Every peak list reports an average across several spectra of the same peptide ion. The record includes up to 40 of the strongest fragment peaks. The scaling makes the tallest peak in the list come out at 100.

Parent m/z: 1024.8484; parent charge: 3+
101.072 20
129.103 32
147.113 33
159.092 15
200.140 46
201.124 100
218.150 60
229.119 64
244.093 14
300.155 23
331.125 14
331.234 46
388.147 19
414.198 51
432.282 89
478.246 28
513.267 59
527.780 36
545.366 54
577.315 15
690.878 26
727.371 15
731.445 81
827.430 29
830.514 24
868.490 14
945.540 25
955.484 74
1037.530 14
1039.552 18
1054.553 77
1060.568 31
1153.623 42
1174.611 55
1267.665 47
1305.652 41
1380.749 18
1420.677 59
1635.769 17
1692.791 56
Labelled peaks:
m/z 147.113: y1+ +K
m/z 218.150: y2+ +A
m/z 331.234: y3+ +L
m/z 432.282: y4+ +T
m/z 545.366: y5+ +L
m/z 731.445: y6+ +W
m/z 830.514: y7+ +V
m/z 945.540: y8+ +D
m/z 1060.568: y9+ +D
m/z 1174.611: y10+ +N
m/z 1305.652: y11+ +M
m/z 1420.677: y12+ +D
m/z 1635.769: y14+ +SQ
m/z 1692.791: y15+ +G
m/z 229.119: b2+ +DI
m/z 300.155: b3+ +A
m/z 414.198: b4+ +N
m/z 513.267: b5+ +V
m/z 827.430: b8+ +KGE
m/z 955.484: b9+ +Q
m/z 478.246: b9++
m/z 1054.553: b10+ +V
m/z 527.780: b10++
m/z 1153.623: b11+ +V
m/z 577.315: b11++
m/z 1267.665: b12+ +N
m/z 1380.749: b13+ +I
m/z 690.878: b13++
m/z 129.103: y1-H2O+
m/z 200.140: y2-H2O+
m/z 1037.530: b10-NH3+
m/z 201.124: a2+
m/z 244.093: internal QD
m/z 331.125: internal SQD
m/z 388.147: internal GSQD
m/z 101.072: Q immonium
m/z 159.092: W immonium
Putative peptide: DIANVKGEQVVNIGSQDMNDDVWLTLAK (0.99)
Molecular formula: C132H214N36O46S
Intensity explained: 97%
Order taken from the database: D1-I2, K6-E8, S15-Q16

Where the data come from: The sample was obtained from Escherichia coli. Fragmentation mode: HCD.